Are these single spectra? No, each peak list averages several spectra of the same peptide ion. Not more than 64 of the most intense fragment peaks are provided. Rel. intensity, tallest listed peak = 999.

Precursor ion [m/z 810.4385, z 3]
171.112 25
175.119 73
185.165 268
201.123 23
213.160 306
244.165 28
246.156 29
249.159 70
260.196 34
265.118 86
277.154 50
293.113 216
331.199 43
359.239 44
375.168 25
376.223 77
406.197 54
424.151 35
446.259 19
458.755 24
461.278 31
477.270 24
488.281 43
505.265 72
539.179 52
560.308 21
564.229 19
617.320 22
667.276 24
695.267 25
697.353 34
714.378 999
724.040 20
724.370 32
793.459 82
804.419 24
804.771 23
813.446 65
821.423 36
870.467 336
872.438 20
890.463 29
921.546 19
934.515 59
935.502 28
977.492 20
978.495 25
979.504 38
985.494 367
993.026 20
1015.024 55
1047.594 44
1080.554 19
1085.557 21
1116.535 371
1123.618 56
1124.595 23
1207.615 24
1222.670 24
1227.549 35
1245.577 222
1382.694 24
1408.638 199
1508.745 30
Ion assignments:
260.196: y2
446.259: y4
793.459: y7
921.546: y8
461.278: y8^2+
1123.618: y10
1222.670: y11
1382.694: y12
821.423: b7
934.515: b8
1047.594: b9
1207.615: b10
697.353: b12^2+
1508.745: b13
1085.557: b19^2+
458.755: b8-18^2+
804.419: p-18^3+
804.771: p-17^3+
Candidates, best first: {"FRVPYGTLLC(cam)VSDKPLHGEIK": "good"}
Elemental formula: C111H177N29O30S
Calculated monoisotopic mass: 2428.2937 Da
Source protein: AMP nucleosidase (amn, P0AE12)
Location: 416-436
Taxon: Escherichia coli
Order not shown by the fragments: F1-T7, P15-H17, G18-E19, I20-K21

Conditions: The sample was sourced from Escherichia coli. Fragmentation by HCD.